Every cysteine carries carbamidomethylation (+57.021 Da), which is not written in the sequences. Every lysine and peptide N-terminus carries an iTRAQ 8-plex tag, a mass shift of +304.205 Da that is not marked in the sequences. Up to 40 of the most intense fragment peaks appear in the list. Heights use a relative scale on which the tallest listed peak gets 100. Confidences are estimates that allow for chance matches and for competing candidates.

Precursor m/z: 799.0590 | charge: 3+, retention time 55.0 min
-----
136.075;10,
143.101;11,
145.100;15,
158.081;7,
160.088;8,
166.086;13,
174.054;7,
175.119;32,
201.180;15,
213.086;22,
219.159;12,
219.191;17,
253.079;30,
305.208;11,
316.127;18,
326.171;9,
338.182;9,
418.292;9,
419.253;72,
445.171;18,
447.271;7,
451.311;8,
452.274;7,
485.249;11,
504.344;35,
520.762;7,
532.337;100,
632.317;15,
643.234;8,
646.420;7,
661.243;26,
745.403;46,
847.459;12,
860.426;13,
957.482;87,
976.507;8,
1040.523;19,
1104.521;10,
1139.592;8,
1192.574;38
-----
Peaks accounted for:
mz,ion
175.119,y1 +R
338.182,y2 +Y
485.249,y3 +F
632.317,y4 +F
745.403,y5 +L
860.426,y6 +D
957.482,y7 +P
1104.521,y8 +M(ox)
419.253,b1 +N
532.337,b2 +L
847.459,b4 +PW(diox)
976.507,b5 +E
1192.574,b7 +TD
1040.523,y8-CH4SO
1139.592,y9-CH4SO
504.344,a2
213.086,int PD
316.127,int PW(diox)
326.171,int PDL
445.171,int PW(diox)E
661.243,int PW(diox)ETD
136.075,imm(Y)
ID: NLPW(diox)ETDVM(ox)PDLFFYR, very likely, 90%
Modifications: dioxidation on W4 and oxidation on M9
Precursor error: +1.8 ppm
Intensity explained: 76%
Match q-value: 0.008
Residues whose order the peaks leave open: P3-W4, T6-D7

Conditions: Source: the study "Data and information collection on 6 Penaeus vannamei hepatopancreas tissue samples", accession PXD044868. Sample source (organism): Penaeus vannamei. Conditions of this sample: material: hepatopancreas; treatment: white spot syndrome virus infection; time: 12 h post infection. Enzymatic digestion was performed using trypsin. Source instrument: Q Exactive HF.